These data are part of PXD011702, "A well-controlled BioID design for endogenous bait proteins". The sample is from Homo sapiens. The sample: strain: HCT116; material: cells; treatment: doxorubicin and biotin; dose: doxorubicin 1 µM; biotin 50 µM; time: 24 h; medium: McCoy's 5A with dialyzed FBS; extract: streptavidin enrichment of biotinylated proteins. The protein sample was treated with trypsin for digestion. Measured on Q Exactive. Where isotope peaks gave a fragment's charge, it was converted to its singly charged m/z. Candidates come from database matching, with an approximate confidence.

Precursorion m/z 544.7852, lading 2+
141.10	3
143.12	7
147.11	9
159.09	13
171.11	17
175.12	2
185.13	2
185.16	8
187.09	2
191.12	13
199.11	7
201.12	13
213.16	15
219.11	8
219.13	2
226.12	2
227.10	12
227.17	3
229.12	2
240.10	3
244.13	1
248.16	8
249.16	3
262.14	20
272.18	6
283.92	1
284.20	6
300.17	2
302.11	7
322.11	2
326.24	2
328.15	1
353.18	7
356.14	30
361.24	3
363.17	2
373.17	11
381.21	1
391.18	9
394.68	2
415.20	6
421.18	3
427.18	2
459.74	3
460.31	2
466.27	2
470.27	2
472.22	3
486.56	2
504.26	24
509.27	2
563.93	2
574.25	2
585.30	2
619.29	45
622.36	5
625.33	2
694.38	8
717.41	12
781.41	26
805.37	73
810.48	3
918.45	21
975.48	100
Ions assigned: 147.11 -> y1, 262.14 -> y2, 391.18 -> y3, 504.26 -> y4, 619.29 -> y5, 805.37 -> y6, 918.45 -> y7, 459.74 -> y7²⁺, 975.48 -> y8, 171.11 -> b2, 284.20 -> b3, 470.27 -> b4, 585.30 -> b5, 244.13 -> y2-H2O, 373.17 -> y3-H2O, 394.68 -> y6-NH3²⁺, 143.12 -> a2, 201.12 -> int. DL-CO, 229.12 -> int. DL, 272.18 -> int. LW-CO, 300.17 -> int. LW, 302.11 -> int. WD, 415.20 -> int. LWD, 472.22 -> int. GLWD, 159.09 -> immonium W
Peptide: IGLWDLEDK (prob. 0.99)
Calculated monoisotopic mass: 1087.5550 Da
Explained intensity: 65%
Backbone bonds with an ion: 8 of 8
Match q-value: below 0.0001
Protein: WD repeat-containing protein 36 (WDR36, Q8NI36)
Order taken from the database: none